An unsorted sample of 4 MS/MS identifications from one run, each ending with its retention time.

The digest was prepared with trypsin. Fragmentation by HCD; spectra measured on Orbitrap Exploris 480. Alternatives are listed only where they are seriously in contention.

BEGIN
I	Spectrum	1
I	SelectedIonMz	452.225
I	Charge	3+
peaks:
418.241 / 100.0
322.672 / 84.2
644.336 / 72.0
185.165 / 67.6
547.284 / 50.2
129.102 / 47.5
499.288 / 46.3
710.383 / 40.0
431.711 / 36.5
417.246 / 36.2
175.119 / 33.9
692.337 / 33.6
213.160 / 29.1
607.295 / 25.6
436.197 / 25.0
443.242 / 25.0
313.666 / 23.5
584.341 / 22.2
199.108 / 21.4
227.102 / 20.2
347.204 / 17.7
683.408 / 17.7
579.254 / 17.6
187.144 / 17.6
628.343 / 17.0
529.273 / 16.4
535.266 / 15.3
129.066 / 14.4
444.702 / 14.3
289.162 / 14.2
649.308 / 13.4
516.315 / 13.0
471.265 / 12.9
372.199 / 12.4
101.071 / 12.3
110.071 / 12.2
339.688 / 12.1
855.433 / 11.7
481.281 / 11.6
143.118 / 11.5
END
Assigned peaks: 175.119: y1, 289.162: y2, 436.197: y3, 535.266: y4, 649.308: y5, 431.711: y7++, 607.295: b6, 372.199: y3-CH4SO, 471.265: y4-CH4SO, 101.071: imm(Q), 110.071: imm(H)
Interpretation: GGQHLNVNVM(ox)NR
Reliability: confident, 99%
tR = 17.0 min

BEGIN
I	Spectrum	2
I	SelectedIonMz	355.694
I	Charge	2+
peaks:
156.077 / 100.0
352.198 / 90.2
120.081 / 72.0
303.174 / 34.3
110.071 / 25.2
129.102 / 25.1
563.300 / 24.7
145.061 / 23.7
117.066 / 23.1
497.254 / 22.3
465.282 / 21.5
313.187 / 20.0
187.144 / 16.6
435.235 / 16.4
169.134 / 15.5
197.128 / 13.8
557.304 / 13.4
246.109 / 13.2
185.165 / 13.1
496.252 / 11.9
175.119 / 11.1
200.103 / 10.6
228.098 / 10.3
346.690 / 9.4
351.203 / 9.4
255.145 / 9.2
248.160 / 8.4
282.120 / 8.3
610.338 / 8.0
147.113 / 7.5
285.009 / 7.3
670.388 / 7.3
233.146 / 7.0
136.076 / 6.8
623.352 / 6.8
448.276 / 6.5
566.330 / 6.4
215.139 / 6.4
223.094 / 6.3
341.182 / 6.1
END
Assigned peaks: 156.077: y1, 255.145: y2, 352.198: y3, 465.282: y4, 233.146: y4++, 566.330: y5, 623.352: y6, 145.061: b2, 246.109: b3, 303.174: y6-H2O++, 228.098: b3-H2O, 341.182: b4-H2O, 117.066: a2, 346.690: precursor-H2O++, 169.134: int. PV-CO, 187.144: int. TL-CO, 197.128: int. PV, 215.139: int. TL, 110.071: imm(H)
Interpretation: SGTLPVH
Reliability: confident, 99%
tR = 14.9 min

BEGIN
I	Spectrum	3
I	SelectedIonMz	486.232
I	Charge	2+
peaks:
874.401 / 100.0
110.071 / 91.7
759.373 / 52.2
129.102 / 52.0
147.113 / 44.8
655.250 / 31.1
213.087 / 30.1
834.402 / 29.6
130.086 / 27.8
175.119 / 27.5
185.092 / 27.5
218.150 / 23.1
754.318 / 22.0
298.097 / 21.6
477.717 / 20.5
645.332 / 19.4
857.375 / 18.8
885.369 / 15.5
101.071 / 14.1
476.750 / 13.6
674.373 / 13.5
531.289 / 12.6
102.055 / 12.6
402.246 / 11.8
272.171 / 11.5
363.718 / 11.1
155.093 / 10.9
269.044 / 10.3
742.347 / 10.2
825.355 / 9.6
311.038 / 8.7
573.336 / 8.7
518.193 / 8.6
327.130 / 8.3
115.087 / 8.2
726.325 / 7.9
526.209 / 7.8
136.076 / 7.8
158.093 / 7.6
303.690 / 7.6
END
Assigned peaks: 147.113: y1, 218.150: y2, 674.373: y6, 834.402: y7, 298.097: b2, 526.209: b4, 655.250: b5, 754.318: b6, 825.355: b7, 129.102: y1-H2O, 130.086: y1-NH3, 726.325: a6, 477.717: precursor-NH3++, 518.193: int. C(cam)VEE, 102.055: imm(E), 110.071: imm(H)
Interpretation: HC(cam)VEEVAK
Reliability: confident, 99%
tR = 7.6 min

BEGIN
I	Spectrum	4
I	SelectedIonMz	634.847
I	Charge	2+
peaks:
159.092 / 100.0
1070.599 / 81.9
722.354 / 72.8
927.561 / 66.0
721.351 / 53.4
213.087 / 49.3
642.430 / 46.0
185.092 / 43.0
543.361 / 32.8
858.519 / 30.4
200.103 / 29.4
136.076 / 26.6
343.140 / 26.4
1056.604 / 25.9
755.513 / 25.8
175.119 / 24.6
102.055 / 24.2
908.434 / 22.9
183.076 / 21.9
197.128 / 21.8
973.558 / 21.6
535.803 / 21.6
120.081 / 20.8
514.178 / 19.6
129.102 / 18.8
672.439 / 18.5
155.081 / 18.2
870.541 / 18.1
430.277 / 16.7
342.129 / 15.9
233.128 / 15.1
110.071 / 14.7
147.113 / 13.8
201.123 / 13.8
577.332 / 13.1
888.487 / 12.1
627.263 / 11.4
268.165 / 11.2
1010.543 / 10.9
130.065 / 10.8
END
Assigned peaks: 175.119: y1, 430.277: y4, 543.361: y5, 642.430: y6, 755.513: y7, 870.541: y8, 927.561: y9, 1056.604: y10, 577.332: y11++, 213.087: b2, 342.129: b3, 514.178: b5, 627.263: b6, 185.092: a2, 102.055: imm(E)
Interpretation: N(deam)PEGDIVLAALR
Reliability: confident, 99%
tR = 47.0 min